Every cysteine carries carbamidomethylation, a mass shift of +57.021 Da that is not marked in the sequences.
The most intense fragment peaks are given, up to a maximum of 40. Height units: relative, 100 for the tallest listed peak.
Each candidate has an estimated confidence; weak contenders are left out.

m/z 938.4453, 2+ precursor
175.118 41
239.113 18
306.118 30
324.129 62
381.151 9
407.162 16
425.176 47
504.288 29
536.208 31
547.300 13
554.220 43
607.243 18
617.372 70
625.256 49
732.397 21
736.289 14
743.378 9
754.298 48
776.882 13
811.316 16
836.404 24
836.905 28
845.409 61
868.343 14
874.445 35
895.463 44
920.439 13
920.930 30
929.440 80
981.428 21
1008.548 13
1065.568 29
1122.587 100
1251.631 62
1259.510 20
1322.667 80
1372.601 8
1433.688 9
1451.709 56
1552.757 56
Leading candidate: GEHTEAEGGIYDISNKR
Posterior probability: 0.99
Other contenders: none found
Modified residues: none
Precursor error: +0.1 ppm
Cleavages seen: 13 of 16
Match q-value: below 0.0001
Neutral mass: 1874.876 Da
Peaks accounted for:
y10: 1122.587
y12: 1322.667
precursor-H2O 2+: 929.440
y5: 617.372
b3: 324.129
y11: 1251.631
y15 2+: 845.409
y13: 1451.709
y14: 1552.757
b6: 625.256
b7: 754.298
b4: 425.176
y7: 895.463
b5: 554.220
y1: 175.118
b5-H2O: 536.208
b3-H2O: 306.118
y4: 504.288
y9: 1065.568
y15-NH3 2+: 836.905
y15-H2O 2+: 836.404
b10: 981.428
y6: 732.397
b12: 1259.510
int(HT): 239.113
b6-H2O: 607.243
b4-H2O: 407.162
b8: 811.316
b9: 868.343
b7-H2O: 736.289
y8: 1008.548
y14 2+: 776.882
y13-H2O: 1433.688
b13: 1372.601

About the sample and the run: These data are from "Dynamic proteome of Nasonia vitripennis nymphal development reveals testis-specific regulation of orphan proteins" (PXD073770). Source species: Nasonia vitripennis. Digestion: trypsin. The spectra were recorded on Q Exactive HF.